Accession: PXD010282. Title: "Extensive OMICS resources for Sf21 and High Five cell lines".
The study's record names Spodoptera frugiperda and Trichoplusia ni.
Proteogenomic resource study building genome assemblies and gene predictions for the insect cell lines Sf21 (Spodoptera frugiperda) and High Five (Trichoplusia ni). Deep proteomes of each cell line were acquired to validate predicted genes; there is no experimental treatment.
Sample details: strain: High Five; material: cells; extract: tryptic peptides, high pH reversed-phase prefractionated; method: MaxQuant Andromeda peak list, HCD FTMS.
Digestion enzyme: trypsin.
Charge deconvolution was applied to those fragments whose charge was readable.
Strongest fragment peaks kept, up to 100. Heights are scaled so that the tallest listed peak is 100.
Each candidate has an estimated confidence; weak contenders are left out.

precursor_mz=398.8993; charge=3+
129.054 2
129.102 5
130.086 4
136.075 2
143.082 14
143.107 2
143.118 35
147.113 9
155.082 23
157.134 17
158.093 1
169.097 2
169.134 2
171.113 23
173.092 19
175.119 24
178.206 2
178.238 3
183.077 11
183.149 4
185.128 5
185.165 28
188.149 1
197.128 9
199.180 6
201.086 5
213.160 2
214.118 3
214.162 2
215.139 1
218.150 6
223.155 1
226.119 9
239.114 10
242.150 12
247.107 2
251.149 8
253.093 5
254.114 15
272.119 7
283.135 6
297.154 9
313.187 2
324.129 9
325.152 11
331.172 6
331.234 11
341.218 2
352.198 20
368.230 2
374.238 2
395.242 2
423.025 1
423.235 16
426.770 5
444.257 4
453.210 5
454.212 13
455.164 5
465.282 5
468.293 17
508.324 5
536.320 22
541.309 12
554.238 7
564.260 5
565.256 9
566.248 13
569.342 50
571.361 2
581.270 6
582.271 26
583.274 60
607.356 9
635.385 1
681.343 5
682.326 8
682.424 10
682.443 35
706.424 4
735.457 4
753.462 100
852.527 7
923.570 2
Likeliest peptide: EAAAVALTHLAK - 0.99
Molecular formula: C53H91N15O16; Calculated mass: 1193.6768 Da; Mass error: -0.6 ppm; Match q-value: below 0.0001; Protein's organism: Trichoplusia ni
Peak assignments: y_7 = 753.462, y_5 = 569.342, internal-LTH = 352.198, a_2 = 173.092, y_4 = 468.293, internal-ALTH = 423.235, b_3-18 = 254.114, internal-AAV = 242.150, y_3 = 331.234, b_4-18 = 325.152, b_2-18 = 183.077, y_6 = 682.424, y_1 = 147.113, y_8 = 852.527, y_2 = 218.150, y_8^2 = 426.770, internal-LTHL = 465.282, b_2 = 201.086, y_1-18 = 129.102, y_7-18 = 735.457, y_1-17 = 130.086, internal-AAA = 214.118, y_7-18^2 = 368.230, internal-AAAV = 313.187, y_9 = 923.570